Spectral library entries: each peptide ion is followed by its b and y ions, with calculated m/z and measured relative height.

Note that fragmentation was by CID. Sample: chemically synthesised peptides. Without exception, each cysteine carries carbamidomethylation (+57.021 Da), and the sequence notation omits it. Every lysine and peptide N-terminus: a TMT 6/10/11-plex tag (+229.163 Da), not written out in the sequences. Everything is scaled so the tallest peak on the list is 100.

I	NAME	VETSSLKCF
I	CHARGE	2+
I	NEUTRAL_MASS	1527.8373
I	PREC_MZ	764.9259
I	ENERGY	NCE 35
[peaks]
326.117 <2> "y2"
329.239 <30> "b1"
458.281 <50> "b2"
485.765 <3> "y6++"
536.289 <1> "y7++"
559.329 <18> "b3"
600.810 <15> "y8++"
602.371 <100> "b7++"
646.361 <16> "b4"
682.386 <75> "b8++"
683.375 <42> "y3"
733.393 <35> "b5"
796.459 <13> "y4"
846.477 <16> "b6"
883.491 <23> "y5"
970.523 <30> "y6"
1071.571 <53> "y7"
1200.613 <54> "y8"
1203.735 <4> "b7"

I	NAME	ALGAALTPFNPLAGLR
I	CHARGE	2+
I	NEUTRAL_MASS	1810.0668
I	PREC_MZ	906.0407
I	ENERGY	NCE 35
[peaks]
301.207 <16> "b1"
345.224 <2> "y3"
414.291 <20> "b2"
416.262 <4> "y4"
471.313 <26> "b3"
529.346 <2> "y5"
542.350 <42> "b4"
543.309 <6> "y10++"
613.387 <63> "b5"
626.398 <17> "y6"
699.399 <1> "y14++"
726.471 <60> "b6"
740.441 <6> "y7"
827.519 <75> "b7"
887.510 <9> "y8"
924.572 <1> "b8"
984.562 <100> "y9"
1071.640 <5> "b9"
1085.610 <58> "y10"
1185.683 <18> "b10"
1198.694 <38> "y11"
1269.731 <35> "y12"
1340.769 <13> "y13"
1395.820 <3> "b12"
1397.790 <39> "y14"
1466.857 <5> "b13"
1510.874 <23> "y15"
1523.878 <2> "b14"
1636.962 <6> "b15"

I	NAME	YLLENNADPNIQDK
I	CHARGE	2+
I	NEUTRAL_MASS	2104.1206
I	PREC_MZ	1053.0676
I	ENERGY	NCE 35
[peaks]
376.276 <15> "y1"
393.234 <6> "b1"
491.303 <3> "y2"
506.318 <7> "b2"
619.402 <11> "b3"
732.445 <3> "y4"
748.444 <11> "b4"
846.488 <1> "y5"
862.487 <4> "b5"
943.541 <100> "y6"
976.530 <9> "b6"
1129.605 <4> "y8"
1162.594 <81> "b8"
1243.648 <3> "y9"
1357.691 <8> "y10"
1373.690 <2> "b10"
1486.774 <6> "b11"
1599.818 <3> "y12"
1614.833 <1> "b12"
1712.902 <3> "y13"
1729.859 <7> "b13"

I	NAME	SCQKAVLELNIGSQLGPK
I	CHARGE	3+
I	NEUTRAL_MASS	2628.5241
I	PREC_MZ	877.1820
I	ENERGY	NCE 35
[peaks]
376.276 <19> "y1"
458.277 <1> "y7++"
473.328 <27> "y2"
481.778 <3> "b4++"
514.819 <1> "y8++"
517.297 <7> "b5++"
530.350 <43> "y3"
566.831 <11> "b6++"
571.840 <3> "y9++"
623.373 <15> "b7++"
628.382 <3> "y10++"
643.434 <24> "y4"
687.894 <36> "b8++"
692.904 <5> "y11++"
744.436 <31> "b9++"
749.446 <5> "y12++"
771.493 <8> "y5"
798.980 <8> "y13++"
801.458 <69> "b10++"
834.498 <18> "y14++"
858.525 <100> "y6"
886.511 <16> "b12++"
915.546 <36> "y7"
930.027 <14> "b13++"
962.549 <5> "b4"
994.056 <42> "b14++"
1013.127 <3> "y15++"
1028.630 <11> "y8"
1033.586 <4> "b5"
1050.598 <41> "b15++"
1077.156 <1> "y16++"
1079.109 <39> "b16++"
1127.635 <7> "b17++"
1132.655 <3> "b6"
1142.673 <9> "y9"
1157.172 <3> "y17++"
1245.739 <5> "b7"
1255.757 <7> "y10"
1374.781 <3> "b8"
1384.800 <3> "y11"
1487.866 <4> "b9"
1497.884 <4> "y12"
1596.952 <11> "y13"
1601.909 <3> "b10"

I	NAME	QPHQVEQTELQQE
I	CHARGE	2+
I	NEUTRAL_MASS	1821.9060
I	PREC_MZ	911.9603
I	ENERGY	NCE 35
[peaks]
276.119 <2> "y2"
358.229 <10> "b1"
404.178 <4> "y3"
455.282 <4> "b2"
474.759 <2> "b6++"
517.262 <3> "y4"
538.788 <9> "b7++"
589.312 <5> "b8++"
592.340 <11> "b3"
653.833 <51> "b9++"
710.375 <47> "b10++"
720.399 <18> "b4"
733.350 <1> "y12++"
747.352 <8> "y6"
774.404 <96> "b11++"
819.467 <30> "b5"
838.434 <100> "b12++"
875.411 <10> "y7"
948.510 <21> "b6"
1004.453 <5> "y8"
1076.569 <22> "b7"
1103.521 <2> "y9"
1177.616 <10> "b8"
1231.580 <2> "y10"
1306.659 <28> "b9"
1419.743 <32> "b10"
1465.692 <9> "y12"
1547.802 <9> "b11"

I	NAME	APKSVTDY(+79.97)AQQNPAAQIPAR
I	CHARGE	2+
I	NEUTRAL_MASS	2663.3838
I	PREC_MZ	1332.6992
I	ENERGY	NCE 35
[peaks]
456.293 <10> "y4"
584.352 <2> "y5"
632.841 <2> "y12++"
655.389 <6> "y6"
726.426 <4> "y7"
754.356 <1> "y13++"
755.518 <23> "b3"
800.413 <3> "b10++"
823.478 <52> "y8"
842.550 <12> "b4"
862.394 <1> "y15++"
864.442 <3> "b11++"
921.464 <5> "b12++"
937.521 <19> "y9"
941.618 <18> "b5"
955.444 <3> "y17++"
1041.027 <2> "b15++"
1042.666 <10> "b6"
1065.580 <22> "y10"
1105.056 <10> "b16++"
1134.073 <100> "y18++"
1157.693 <74> "b7"
1193.639 <6> "y11"
1210.125 <7> "b18++"
1245.643 <10> "b19++"
1264.676 <6> "y12"
1400.723 <1> "b8"
1471.760 <5> "b9"
1507.705 <33> "y13"
1599.818 <7> "b10"
1622.732 <4> "y14"
1723.780 <10> "y15"
1727.877 <6> "b11"
1822.848 <4> "y16"
1841.920 <8> "b12"
1909.880 <5> "y17"

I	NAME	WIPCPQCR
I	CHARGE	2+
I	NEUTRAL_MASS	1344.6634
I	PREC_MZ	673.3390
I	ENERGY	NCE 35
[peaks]
416.250 <44> "b1"
529.334 <51> "b2"
560.261 <8> "y4"
720.292 <2> "y5"
786.417 <16> "b4"
817.344 <100> "y6"
930.428 <27> "y7"
1011.528 <4> "b6"
1171.559 <3> "b7"

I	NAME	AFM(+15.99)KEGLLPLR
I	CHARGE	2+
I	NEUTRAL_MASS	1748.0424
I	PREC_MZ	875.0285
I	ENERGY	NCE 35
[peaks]
288.203 <2> "y2"
301.207 <10> "b1"
385.256 <33> "y3"
448.276 <3> "b2"
498.340 <16> "y4"
541.309 <2> "b5++"
569.820 <2> "b6++"
577.877 <4> "y8++"
595.311 <7> "b3"
611.424 <4> "y5"
626.362 <10> "b7++"
651.394 <15> "y9++"
668.445 <83> "y6"
682.904 <15> "b8++"
724.928 <18> "y10++"
731.431 <10> "b9++"
787.973 <16> "b10++"
797.488 <100> "y7"
952.569 <5> "b4"
1081.612 <42> "b5"
1138.633 <3> "b6"
1154.746 <7> "y8"
1251.717 <13> "b7"
1301.781 <22> "y9"
1364.801 <33> "b8"
1448.850 <9> "y10"
1574.938 <19> "b10"

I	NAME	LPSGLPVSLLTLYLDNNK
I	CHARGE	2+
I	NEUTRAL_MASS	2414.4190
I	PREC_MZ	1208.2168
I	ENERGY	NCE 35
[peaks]
343.254 <3> "b1"
376.276 <1> "y1"
440.307 <2> "b2"
490.319 <3> "y2"
527.339 <5> "b3"
584.361 <14> "b4"
604.362 <30> "y3"
697.445 <45> "b5"
719.389 <15> "y4"
832.473 <23> "y5"
859.998 <2> "y13++"
893.566 <17> "b7"
980.598 <17> "b8"
995.536 <55> "y6"
1037.093 <38> "y17++"
1093.682 <14> "b9"
1108.620 <22> "y7"
1209.668 <3> "y8"
1307.814 <7> "b11"
1322.752 <26> "y9"
1420.898 <18> "b12"
1435.836 <11> "y10"
1522.868 <20> "y11"
1583.961 <17> "b13"
1621.936 <3> "y12"
1697.045 <10> "b14"
1718.989 <100> "y13"
1812.072 <36> "b15"
1832.073 <1> "y14"
1889.094 <2> "y15"
1926.115 <3> "b16"
1976.127 <3> "y16"